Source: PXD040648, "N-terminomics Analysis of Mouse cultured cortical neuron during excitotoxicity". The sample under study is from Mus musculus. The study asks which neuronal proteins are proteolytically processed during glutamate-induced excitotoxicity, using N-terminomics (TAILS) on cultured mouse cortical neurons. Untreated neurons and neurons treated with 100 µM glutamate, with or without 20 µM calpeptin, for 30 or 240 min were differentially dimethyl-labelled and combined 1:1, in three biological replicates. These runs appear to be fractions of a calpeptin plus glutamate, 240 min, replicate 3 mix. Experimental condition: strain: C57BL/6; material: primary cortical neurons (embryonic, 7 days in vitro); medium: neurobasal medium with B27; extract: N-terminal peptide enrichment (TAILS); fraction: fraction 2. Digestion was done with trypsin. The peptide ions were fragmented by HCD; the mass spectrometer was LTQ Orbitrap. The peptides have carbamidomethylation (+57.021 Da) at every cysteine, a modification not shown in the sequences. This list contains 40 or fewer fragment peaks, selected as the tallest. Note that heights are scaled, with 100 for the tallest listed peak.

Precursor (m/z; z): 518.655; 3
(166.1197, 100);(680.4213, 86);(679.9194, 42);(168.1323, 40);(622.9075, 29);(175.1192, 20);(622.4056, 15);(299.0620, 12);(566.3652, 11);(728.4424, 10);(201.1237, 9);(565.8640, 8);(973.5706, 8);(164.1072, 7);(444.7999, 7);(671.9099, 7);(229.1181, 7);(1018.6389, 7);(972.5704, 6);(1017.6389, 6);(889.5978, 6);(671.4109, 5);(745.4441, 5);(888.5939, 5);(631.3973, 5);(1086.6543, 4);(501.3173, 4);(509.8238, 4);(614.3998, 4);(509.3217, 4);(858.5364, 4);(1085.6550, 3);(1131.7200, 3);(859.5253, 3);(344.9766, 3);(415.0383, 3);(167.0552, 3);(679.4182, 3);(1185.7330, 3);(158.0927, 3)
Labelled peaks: [(175.1192, "y1"), (501.3173, "y4"), (614.3998, "y5"), (728.4424, "y6"), (888.5939, "y7"), (444.7999, "y7^2+"), (1017.6389, "y8"), (509.3217, "y8^2+"), (565.8640, "y9^2+"), (622.4056, "y10^2+"), (679.9194, "y11^2+"), (158.0927, "y1-NH3"), (671.4109, "y11-NH3^2+"), (168.1323, "a1"), (509.8238, "y8^2+ isotope"), (566.3652, "y9^2+ isotope"), (671.9099, "y11-NH3^2+ isotope"), (889.5978, "y7 isotope"), (1018.6389, "y8 isotope")]
Possible identities:
1. (me2+4)-YDLLEK(me2+4)NINIVR | probable
Modifications: a deuterated dimethyl label on the N-terminus and a deuterated dimethyl label on K6; Elemental formula: C71H112[2H]8N18O20; Cleavages seen: 9 of 11; Species: Mus musculus; Observed mass: 1552.943 Da; Residues whose order the peaks leave open: N9-V11